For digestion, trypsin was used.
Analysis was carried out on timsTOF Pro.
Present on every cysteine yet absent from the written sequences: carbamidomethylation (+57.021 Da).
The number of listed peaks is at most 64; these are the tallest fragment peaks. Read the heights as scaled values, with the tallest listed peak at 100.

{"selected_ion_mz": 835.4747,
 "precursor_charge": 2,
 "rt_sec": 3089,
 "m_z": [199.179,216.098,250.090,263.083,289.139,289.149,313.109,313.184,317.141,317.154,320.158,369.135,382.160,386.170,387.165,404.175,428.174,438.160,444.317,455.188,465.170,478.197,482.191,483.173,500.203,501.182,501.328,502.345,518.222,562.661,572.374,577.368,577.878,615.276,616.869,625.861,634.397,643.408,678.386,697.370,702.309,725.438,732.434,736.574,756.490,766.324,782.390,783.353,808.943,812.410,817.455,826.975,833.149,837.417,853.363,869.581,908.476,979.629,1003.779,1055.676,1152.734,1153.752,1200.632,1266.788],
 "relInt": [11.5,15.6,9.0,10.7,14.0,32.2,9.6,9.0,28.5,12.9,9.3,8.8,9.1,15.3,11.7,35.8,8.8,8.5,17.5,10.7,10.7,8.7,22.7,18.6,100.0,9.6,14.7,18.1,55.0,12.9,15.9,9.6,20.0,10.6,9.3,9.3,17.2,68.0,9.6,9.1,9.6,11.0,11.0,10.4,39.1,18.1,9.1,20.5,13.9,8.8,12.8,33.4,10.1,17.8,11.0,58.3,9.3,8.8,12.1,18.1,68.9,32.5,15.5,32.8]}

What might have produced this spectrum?
TNTSNPSVLIAAGLLAK [very strong, 99%]

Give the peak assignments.
b2 216.098; a3 289.149; internal IAAG 313.184; b3 317.141; b4-H2O 386.170; b4 404.175; y4 444.317; b5-H2O 500.203; b5 518.222; y6 572.374; b6 615.276; y7 643.408; b7 702.309; y8 756.490; b8-H2O 783.353; precursor-NH3 2+ 826.975; y9 869.581; y11 1055.676; y12 1152.734; y13 1266.788

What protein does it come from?
Aconitate hydratase (acnA, A0A0H3CE29), residues 437 to 453.

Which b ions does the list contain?
b2, b3, b4, b5, b6 and b7.

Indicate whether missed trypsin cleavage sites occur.
No, none.

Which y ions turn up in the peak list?
y4, y6, y7, y8, y9, y11, y12 and y13.